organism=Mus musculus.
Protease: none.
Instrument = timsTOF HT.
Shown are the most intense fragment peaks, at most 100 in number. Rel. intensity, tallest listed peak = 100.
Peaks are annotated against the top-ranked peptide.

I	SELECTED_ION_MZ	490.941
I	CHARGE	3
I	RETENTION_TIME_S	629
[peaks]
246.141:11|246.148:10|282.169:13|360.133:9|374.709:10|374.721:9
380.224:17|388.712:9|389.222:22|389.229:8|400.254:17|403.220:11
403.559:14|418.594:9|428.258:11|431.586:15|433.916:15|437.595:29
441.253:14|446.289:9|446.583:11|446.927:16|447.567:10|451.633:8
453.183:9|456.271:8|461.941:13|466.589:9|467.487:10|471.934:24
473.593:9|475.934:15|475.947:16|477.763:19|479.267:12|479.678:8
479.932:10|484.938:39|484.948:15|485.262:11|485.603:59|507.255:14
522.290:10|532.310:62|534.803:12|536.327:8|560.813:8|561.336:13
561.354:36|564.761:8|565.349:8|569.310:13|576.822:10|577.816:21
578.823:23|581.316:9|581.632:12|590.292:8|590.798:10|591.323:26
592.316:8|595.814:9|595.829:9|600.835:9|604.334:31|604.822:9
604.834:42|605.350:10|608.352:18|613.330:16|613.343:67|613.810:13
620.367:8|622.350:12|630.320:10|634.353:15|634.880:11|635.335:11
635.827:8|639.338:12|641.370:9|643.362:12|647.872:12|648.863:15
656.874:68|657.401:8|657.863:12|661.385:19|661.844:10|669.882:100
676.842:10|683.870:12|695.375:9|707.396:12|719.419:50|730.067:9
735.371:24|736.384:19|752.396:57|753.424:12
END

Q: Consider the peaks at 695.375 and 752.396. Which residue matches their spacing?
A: Measured gap 57.021 versus residue mass 57.021: a match to glycine (G).

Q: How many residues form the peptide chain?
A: Residues: 13.

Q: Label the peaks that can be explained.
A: y2 +LN 246.148; y5 +SKA 532.310; y6 +Y 695.375; y7 +G 752.396; y9++ +YK 522.290; y11++ +LR 656.874; y12++ +T 707.396; y12+++ 471.934; b4 428.258; b5 +Y 591.323; b6 +K 719.419; b10++ 577.816; b11++ +A 613.343; b12++ +L 669.882; y7-NH3 735.371; y11-H2O++ 647.872; b10-NH3++ 569.310; b11-H2O++ 604.334; b11-NH3++ 604.822; prec-H2O+++ 484.938; prec-NH3+++ 485.262; int. SKAL 400.254; int. LRYK 561.354; b11-H2O++ 13C 604.834

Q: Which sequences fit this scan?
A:
1) GTLRYKGYSKALN, 99%